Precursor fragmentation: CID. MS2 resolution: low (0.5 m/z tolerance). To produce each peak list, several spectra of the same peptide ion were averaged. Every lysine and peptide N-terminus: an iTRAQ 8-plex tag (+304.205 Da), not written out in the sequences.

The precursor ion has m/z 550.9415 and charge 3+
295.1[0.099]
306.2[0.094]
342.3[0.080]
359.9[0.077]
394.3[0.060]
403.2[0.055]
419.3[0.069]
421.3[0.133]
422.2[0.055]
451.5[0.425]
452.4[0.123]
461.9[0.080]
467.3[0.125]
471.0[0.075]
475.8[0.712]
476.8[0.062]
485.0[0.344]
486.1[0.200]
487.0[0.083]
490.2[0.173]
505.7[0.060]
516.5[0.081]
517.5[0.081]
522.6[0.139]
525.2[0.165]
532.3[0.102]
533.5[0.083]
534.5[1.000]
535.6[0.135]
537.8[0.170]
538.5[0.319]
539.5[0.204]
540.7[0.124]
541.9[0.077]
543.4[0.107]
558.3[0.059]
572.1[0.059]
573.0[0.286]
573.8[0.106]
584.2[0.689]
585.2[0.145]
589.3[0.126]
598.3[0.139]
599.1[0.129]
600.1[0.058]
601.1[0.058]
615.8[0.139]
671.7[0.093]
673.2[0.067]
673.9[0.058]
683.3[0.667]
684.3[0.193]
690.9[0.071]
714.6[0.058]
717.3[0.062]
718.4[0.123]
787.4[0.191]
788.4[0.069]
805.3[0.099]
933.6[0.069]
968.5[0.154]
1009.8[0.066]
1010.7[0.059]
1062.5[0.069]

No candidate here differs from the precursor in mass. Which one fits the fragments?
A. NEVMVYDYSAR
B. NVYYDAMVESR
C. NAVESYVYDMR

Final answer: C, NAVESYVYDMR. Matches among the b and y ions: 2 for A, 3 for B and 14 for C.

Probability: 0.99
Fragment ions: 306.2 is y2+, 421.3 is y3+, 584.2 is y4+, 683.3 is y5+, 342.3 is y5++, 467.3 is y7++, 1062.5 is y8+, 419.3 is b1+, 490.2 is b2+, 589.3 is b3+, 718.4 is b4+, 805.3 is b5+, 968.5 is b6+, 485.0 is b6++, 534.5 is b7++, 615.8 is b8++, 787.4 is b5-H2O+, 394.3 is b5-H2O++, 475.8 is b6-H2O++, 525.2 is b7-H2O++, 585.2 is y4+ isotope, 684.3 is y5+ isotope